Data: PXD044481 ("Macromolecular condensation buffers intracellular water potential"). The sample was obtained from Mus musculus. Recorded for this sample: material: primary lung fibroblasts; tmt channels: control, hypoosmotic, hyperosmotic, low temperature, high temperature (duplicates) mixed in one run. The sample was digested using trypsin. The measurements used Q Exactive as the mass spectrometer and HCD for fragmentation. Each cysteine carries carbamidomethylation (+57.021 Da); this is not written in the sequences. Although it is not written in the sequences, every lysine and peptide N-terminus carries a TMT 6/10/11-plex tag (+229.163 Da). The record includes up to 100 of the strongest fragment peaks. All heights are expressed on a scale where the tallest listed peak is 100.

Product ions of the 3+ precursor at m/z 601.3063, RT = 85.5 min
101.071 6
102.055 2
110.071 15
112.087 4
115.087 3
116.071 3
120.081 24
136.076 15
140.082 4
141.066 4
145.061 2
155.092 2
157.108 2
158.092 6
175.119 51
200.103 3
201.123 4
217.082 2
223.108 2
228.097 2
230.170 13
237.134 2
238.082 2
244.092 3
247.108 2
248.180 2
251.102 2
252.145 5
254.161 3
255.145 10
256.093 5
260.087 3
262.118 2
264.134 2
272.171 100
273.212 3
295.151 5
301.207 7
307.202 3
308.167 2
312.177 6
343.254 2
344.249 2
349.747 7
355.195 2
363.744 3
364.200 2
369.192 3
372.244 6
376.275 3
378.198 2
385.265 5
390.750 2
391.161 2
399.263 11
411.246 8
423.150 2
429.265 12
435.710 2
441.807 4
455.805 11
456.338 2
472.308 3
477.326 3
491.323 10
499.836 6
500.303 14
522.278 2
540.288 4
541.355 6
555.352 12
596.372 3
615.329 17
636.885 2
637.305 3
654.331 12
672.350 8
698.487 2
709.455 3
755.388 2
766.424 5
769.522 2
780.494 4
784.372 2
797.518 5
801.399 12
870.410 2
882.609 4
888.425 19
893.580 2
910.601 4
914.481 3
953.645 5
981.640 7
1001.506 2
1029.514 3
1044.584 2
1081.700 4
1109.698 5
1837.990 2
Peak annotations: y1 at 175.119, y2 at 312.177, y3 at 411.246, y4 at 540.288, y5 at 654.331, y6 at 801.399, y7 at 914.481, y8 at 1029.514, b1 at 301.207, b2 at 372.244, b3 at 429.265, b4 at 500.303, b5 at 615.329, b6 at 672.350, b8 at 888.425, b9 at 1001.506, y1-H2O at 157.108, y1-NH3 at 158.092, y2-NH3 at 295.151, y4-H2O at 522.278, y5-NH3 at 637.305, y6-NH3 at 784.372, b7-H2O at 755.388, b8-H2O at 870.410, a1 at 273.212, a2 at 344.249, a4 at 472.308, internal AGA at 200.103, internal GAD at 244.092, internal FNE at 391.161, imm(E) at 102.055, imm(H) at 110.071, imm(R-NH3) at 112.087, imm(F) at 120.081, cleaved tag at 230.170
Top hit: AAGADGTDLFNEVHR
Conf.: secure, 99%
PTMs: only the fixed ones | Molecular formula: C74[13C]4H121N22[15N]O26 | Calculated mass: 1800.8958 Da | Precursor error: +0.7 ppm | Share of listed intensity explained: 45% | Bond coverage: 14 of 14 | Protein's organism: Mus musculus | Precursor neutral mass: 1800.897 Da | Order not shown by the fragments: none
Further peaks fit a co-eluting peptide: RVQIALAQYSGDPR, charge 3, m/z 601.67; its peaks: y2 at 272.171, b5 at 797.518, b6 at 910.601, b7 at 981.640, b8 at 1109.698